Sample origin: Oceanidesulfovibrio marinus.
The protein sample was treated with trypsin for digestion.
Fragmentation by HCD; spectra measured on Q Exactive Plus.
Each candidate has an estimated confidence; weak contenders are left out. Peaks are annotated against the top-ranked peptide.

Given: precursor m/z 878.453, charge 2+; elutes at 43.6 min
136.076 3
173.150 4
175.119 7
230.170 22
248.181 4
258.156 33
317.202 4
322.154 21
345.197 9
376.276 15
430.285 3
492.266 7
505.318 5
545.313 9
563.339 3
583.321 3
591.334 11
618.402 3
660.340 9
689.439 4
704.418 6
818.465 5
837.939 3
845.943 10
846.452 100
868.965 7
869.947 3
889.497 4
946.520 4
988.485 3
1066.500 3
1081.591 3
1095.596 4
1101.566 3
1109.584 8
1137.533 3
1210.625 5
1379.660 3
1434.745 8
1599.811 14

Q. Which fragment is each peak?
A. immonium Y 136.076, y1 175.119, cleaved tag 230.170, y2-CH4SO 258.156, a1 317.202, y2 322.154, b1 345.197, b2 492.266, a3 563.339, y5-CH4SO 583.321, b3 591.334, b4 704.418, b5 818.465, precursor-CH4SO^2 846.452, b6 889.497, b7 946.520, y9-CH4SO 988.485, a8 1081.591, y10-CH4SO 1101.566, b8 1109.584, b11 1434.745

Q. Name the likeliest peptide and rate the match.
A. (+229.16)-DFVINAGYPLDM(+15.99)R
Probability correct: 99%

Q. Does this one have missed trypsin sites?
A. None were missed.

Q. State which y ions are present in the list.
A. y1 and y2.

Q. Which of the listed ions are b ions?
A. b1, b2, b3, b4, b5, b6, b7, b8 and b11.